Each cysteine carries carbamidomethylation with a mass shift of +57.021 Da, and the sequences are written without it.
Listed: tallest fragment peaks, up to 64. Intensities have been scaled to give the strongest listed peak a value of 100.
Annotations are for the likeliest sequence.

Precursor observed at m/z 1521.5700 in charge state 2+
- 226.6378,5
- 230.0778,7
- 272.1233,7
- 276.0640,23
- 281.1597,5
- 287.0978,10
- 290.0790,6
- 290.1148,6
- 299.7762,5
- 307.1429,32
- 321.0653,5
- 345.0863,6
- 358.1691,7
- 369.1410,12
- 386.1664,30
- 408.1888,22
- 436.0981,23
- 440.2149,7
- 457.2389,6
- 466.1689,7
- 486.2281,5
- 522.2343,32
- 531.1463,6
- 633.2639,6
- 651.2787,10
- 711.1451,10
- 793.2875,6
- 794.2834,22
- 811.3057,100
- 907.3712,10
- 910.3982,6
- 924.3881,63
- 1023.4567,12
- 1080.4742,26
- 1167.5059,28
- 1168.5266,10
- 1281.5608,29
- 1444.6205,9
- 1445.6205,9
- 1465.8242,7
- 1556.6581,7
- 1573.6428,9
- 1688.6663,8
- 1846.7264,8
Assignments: 230.0778 (internal ND), 272.1233 (internal DGV), 276.0640 (internal CD), 287.0978 (internal NDG), 290.0790 (internal CE), 290.1148 (y2-NH3), 307.1429 (y2), 321.0653 (internal CC), 358.1691 (a4), 369.1410 (b4-NH3), 386.1664 (b4), 408.1888 (y3), 522.2343 (y4), 633.2639 (y5-H2O), 651.2787 (y5), 793.2875 (y6-H2O), 794.2834 (y6-NH3), 811.3057 (y6), 907.3712 (y7-NH3), 924.3881 (y7), 1023.4567 (y8), 1080.4742 (y9), 1167.5059 (y10), 1281.5608 (y11), 1444.6205 (y12), 1445.6205 (y12 iso1), 1556.6581 (y13-NH3), 1573.6428 (y13), 1688.6663 (y14), 1846.7264 (y16)
Proposed peptide: VNDGVCDCCDGTDEYNSGVICENTCK selected as M+1, 90%
Monoisotopic mass: 3040.1249 Da
Share of listed intensity explained: 84%
Backbone bonds with an ion: 15 of 25
From protein: Glucosidase 2 subunit beta (PRKCSH, P14314)
Organism: Homo sapiens
Precursor neutral mass: 3041.125 Da (M+1 peak)

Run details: The specimen is from Homo sapiens. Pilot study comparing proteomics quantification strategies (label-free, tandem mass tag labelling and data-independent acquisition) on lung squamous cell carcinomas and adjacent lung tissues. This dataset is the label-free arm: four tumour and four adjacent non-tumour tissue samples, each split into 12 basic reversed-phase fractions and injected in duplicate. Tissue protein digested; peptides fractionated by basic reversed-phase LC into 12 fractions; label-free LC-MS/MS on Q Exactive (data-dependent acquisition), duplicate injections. Sample details: material: lung tissue; clinical group: lung squamous cell carcinoma tumor; method: label-free LC-MS/MS, Q Exactive, basic reversed-phase fractionation; fraction: bRPLC fraction 10. Proteins were subjected to digestion with trypsin. The data were collected using HCD fragmentation.